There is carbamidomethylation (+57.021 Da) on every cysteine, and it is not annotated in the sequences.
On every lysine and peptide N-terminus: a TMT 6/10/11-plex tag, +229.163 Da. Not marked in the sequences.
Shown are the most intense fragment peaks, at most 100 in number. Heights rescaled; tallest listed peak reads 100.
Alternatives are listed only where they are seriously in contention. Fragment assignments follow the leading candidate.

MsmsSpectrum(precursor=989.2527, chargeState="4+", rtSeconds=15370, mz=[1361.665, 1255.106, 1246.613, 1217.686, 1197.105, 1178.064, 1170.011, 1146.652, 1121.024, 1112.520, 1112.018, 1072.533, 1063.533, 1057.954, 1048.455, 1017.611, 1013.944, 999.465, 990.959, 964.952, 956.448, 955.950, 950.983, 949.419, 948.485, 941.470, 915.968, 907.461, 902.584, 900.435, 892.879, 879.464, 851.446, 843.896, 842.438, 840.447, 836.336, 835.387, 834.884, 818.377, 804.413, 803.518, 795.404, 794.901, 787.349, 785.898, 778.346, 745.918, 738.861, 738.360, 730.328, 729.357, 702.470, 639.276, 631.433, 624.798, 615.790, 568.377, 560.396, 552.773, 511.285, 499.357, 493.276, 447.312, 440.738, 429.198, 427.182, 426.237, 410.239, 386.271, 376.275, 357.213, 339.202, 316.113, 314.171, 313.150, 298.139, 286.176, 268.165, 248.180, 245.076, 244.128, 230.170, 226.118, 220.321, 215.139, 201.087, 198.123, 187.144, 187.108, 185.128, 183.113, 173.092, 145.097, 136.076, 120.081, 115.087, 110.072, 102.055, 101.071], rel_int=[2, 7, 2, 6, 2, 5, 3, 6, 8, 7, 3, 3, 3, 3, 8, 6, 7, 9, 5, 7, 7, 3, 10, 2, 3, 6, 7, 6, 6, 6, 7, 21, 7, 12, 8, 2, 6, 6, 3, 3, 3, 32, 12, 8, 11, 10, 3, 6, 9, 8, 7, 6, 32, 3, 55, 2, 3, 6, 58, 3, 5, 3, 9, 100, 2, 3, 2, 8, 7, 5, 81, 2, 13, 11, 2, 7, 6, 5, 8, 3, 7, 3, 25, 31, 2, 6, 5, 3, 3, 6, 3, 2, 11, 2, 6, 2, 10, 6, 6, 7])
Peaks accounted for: 376.275 y1+; 447.312 y2+; 560.396 y3+; 631.433 y4+; 702.470 y5+; 803.518 y6+; 902.584 y7+; 1017.611 y8+; 1146.652 y9+; 1217.686 y10+; 386.271 b1+; 499.357 b2+; 879.464 b5+; 639.276 b9++; 836.336 b12++; 892.879 b13++; 949.419 b14++; 1013.944 b15++; 1170.011 b18++; 568.377 b3-H3PO4+; 948.485 b6-H3PO4+; 730.328 b11-H3PO4++; 787.349 b12-H3PO4++; 843.896 b13-H3PO4++; 900.435 b14-H3PO4++; 964.952 b15-H3PO4++; 1048.455 b16-H2O++; 1121.024 b18-H3PO4++; 145.097 internal-AT-CO; 173.092 internal-AT; 185.128 internal-LA; 187.144 internal-TL-CO; 198.123 internal-PQ-CO; 201.087 internal-AE; 215.139 internal-TL; 226.118 internal-PQ; 244.128 internal-TAA; 245.076 internal-ED; 268.165 internal-LAT-H2O; 286.176 internal-LAT; 313.150 internal-SPQ; 314.171 internal-LAE; 316.113 internal-AED; 339.202 internal-PQL; 357.213 internal-ATLA; 410.239 internal-PQLA; 426.237 internal-SPQL; 429.198 internal-LAED; 511.285 internal-PQLAT; 101.071 immonium Q; 102.055 immonium E; 230.170 whole tag
Possible identities: {"RLS[Phospho]NVS[Phospho]SSGS[Phospho]INLLESPQLATLAEDVTAALAK": 0.35, "RLS[Phospho]NVSS[Phospho]SGS[Phospho]INLLESPQLATLAEDVTAALAK": 0.25, "RLS[Phospho]NVSSS[Phospho]GS[Phospho]INLLESPQLATLAEDVTAALAK": 0.15, "RLS[Phospho]NVS[Phospho]S[Phospho]SGSINLLESPQLATLAEDVTAALAK": 0.10}
Same sequence; the site is what is uncertain.
Source protein: Microtubule-associated protein 2 (Map2, P20357)
Neutral mass: 3952.982 Da

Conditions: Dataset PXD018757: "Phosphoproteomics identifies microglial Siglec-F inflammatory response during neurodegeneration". Species of origin: Mus musculus. Sample details: method: TMT labelled, phosphopeptide enrichment, LC-MS/MS. Digestion protease: trypsin. Fragmentation type: HCD.